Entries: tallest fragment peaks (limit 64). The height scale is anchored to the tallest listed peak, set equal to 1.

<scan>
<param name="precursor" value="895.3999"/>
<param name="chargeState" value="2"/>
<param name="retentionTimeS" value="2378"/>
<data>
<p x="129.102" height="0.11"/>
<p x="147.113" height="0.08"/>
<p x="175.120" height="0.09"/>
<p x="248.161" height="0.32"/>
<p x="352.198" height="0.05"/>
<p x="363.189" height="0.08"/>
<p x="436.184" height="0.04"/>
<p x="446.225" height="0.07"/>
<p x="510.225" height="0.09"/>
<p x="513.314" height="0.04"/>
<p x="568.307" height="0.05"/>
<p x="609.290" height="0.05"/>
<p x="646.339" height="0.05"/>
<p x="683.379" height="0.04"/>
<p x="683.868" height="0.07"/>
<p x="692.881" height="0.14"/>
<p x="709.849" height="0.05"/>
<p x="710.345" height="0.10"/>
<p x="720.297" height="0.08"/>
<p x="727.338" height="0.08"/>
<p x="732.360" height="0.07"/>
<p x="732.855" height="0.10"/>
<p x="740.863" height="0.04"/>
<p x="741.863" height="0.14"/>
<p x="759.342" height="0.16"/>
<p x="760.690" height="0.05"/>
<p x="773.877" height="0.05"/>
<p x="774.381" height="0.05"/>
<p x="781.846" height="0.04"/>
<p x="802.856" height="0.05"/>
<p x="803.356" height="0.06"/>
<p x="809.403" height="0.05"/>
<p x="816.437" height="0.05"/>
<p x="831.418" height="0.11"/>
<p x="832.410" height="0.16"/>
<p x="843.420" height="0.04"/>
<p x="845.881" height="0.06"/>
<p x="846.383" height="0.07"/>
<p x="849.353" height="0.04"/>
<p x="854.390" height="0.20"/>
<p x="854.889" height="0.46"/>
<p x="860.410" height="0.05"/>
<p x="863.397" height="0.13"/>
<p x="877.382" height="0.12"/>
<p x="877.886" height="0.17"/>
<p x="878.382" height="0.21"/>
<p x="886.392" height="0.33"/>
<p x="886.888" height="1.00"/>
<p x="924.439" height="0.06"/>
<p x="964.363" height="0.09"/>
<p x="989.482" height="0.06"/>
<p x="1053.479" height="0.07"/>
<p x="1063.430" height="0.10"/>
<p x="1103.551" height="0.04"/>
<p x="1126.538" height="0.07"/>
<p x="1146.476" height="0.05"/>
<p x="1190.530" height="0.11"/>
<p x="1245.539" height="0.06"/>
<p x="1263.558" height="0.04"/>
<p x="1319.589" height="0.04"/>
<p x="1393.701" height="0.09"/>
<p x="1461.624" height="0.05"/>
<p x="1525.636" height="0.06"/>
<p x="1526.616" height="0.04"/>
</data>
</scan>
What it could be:
#1 QGSPTEHEDVTVM[Oxidation]DTK, probability 0.99
Elemental formula: C72H116N20O31S; Monoisotopic mass: 1788.7836 Da; Precursor mass error: +0.9 ppm; Explained intensity: 52%; Source protein: Inositol 1,4,5-trisphosphate-gated calcium channel ITPR2 (ITPR2, Q14571); Observed mass: 1788.785 Da
Annotated peaks: 129.10 y1-H2O | 147.11 y1 | 248.16 y2 | 363.19 y3 | 446.23 y4-CH4SO | 510.23 y4 | 609.29 y5 | 646.34 y6-CH4SO | 710.35 y6 | 720.30 b7-NH3 | 759.34 y13++ | 802.86 y14++ | 803.36 y14++ isotope | 809.40 y7 | 849.35 b8-NH3 | 863.40 parent-CH4SO++ | 886.39 parent-H2O++ | 886.89 parent-NH3++ | 924.44 y8 | 964.36 b9-NH3 | 989.48 y9-CH4SO | 1053.48 y9 | 1063.43 b10-NH3 | 1126.54 y10-CH4SO | 1190.53 y10 | 1263.56 b12-NH3 | 1319.59 y11 | 1525.64 b14-NH3

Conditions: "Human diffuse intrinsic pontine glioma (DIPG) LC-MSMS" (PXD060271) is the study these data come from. Sample origin: Homo sapiens. Whole cell lysates pulled down with anti-Flag affinity gel; eluates run on SDS-PAGE, Coomassie-stained, all bands excised and in-gel digested; LC-MS/MS on Q Exactive HF; proteins searched against human UniProt at 1% FDR. Sample details: material: cells; extract: anti-Flag immunoprecipitation. Digestion enzyme: trypsin. Fragment spectra were generated by HCD and measured on Q Exactive HF.